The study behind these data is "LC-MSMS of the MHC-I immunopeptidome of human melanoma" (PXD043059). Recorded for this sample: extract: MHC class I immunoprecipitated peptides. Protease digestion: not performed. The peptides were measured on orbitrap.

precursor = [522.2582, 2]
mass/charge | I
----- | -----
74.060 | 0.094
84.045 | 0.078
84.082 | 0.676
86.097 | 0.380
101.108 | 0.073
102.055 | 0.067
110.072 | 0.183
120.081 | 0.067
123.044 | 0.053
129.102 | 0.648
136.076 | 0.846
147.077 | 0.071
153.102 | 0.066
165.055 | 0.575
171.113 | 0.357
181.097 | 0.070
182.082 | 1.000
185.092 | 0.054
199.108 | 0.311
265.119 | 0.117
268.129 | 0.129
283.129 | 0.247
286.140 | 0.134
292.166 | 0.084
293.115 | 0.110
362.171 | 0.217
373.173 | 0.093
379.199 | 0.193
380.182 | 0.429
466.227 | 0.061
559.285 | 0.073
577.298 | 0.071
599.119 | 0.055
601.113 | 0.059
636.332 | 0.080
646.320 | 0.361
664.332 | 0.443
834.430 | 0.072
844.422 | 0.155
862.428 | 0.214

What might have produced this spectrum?
  KYSPTSPTY	0.99

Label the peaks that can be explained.
y(1): 182.082
y(2): 283.129
y(3): 380.182
b(2): 292.166
b(3): 379.199
b(5): 577.298
b(6): 664.332
b(8): 862.428
y(2)-H2O: 265.119
b(3)-NH3: 362.171
b(5)-H2O: 559.285
b(6)-H2O: 646.320
b(8)-H2O: 844.422
a(1): 101.108
a(6): 636.332
PT-CO internal: 171.113
PT-H2O internal: 181.097
SP internal: 185.092
PT internal: 199.108
SPT-H2O internal: 268.129
SPT internal: 286.140
SPTS internal: 373.173
immonium T: 74.060
immonium K-NH3: 84.082
immonium Y: 136.076

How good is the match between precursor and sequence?
From the calculated m/z, 522.2558, an error of +4.5 ppm follows.

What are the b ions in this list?
b2, b3, b5, b6 and b8.

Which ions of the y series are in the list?
y1, y2 and y3.